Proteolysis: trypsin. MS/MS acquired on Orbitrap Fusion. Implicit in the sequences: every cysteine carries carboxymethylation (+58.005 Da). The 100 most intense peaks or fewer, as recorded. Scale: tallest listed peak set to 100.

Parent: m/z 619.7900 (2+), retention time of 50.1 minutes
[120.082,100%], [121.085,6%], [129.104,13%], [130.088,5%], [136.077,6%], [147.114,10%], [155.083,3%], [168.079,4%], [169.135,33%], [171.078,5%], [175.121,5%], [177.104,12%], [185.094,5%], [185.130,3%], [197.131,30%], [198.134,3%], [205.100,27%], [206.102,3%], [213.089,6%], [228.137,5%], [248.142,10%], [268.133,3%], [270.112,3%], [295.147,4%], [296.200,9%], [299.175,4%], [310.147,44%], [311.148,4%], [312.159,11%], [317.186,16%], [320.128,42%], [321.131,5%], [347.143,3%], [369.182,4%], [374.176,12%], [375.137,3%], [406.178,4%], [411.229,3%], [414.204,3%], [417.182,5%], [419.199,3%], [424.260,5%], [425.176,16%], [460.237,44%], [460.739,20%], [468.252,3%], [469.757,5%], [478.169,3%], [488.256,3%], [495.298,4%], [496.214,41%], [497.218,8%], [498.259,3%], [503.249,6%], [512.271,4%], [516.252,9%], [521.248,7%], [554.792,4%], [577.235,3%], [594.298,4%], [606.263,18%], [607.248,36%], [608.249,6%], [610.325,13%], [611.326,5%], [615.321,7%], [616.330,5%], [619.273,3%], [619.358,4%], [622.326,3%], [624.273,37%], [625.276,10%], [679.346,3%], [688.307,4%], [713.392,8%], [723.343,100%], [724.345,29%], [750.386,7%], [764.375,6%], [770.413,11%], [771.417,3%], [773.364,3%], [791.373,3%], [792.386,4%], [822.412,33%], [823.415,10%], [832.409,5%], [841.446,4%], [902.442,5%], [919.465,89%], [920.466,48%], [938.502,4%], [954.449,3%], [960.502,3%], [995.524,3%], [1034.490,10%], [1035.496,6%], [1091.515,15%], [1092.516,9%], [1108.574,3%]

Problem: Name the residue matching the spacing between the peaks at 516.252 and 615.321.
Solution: It works out to 99.069, which fits valine (V) (residue mass 99.068).

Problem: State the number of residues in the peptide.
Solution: Residues: 11.

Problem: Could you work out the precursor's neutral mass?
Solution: The value is 1237.565 Da, the product of (m/z − 1.00728) and 2.

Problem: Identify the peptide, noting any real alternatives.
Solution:
1) FGDPVVQADM[+31.9898]K | 90%

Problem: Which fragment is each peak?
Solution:
imm(F)	120.082
y6	723.343
y8	919.465
y8 isotope	920.466
y2	310.147
y8^2+	460.237
b3	320.128
y4	496.214
y5	624.273
y5-17	607.248
int PV-28	169.135
y7	822.412
int PV	197.131
y6 isotope	724.345
b2	205.100
y8^2+ isotope	460.739
y5-18	606.263
y3	425.176
y10	1091.515
int PVVQAD	610.325
y1-18	129.104
a2	177.104
int DPV	312.159
y7 isotope	823.415
y9	1034.490
y1	147.114
y5 isotope	625.276
int PVV	296.200
y10 isotope	1092.516
b5	516.252
y4 isotope	497.218
b6	615.321
y9 isotope	1035.496
int DP	213.089
y5-17 isotope	608.249
imm(F) isotope	121.085
b6 isotope	616.330
int VQ	228.137
y1-17	130.088
b3 isotope	321.131
int PVVQ	424.260
b4	417.182
int PVVQAD isotope	611.326
y8-17	902.442
int DP-28	185.094
int PVVQA	495.298
int GDPV	369.182
y2 isotope	311.148
int VQA	299.175
a5	488.256
int DPVV	411.229
int VQAD	414.204
int GDP	270.112
int PV isotope	198.134
b2 isotope	206.102
int QADM[+31.9898]	478.169

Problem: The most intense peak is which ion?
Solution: The peak at m/z 120.082 is imm(F): the immonium ion of phenylalanine.

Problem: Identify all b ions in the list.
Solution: b2, b3, b4, b5 and b6.

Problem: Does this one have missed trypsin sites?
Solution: None were missed.

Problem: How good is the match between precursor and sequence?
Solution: The calculated m/z is 619.7897, so the error is +0.5 ppm.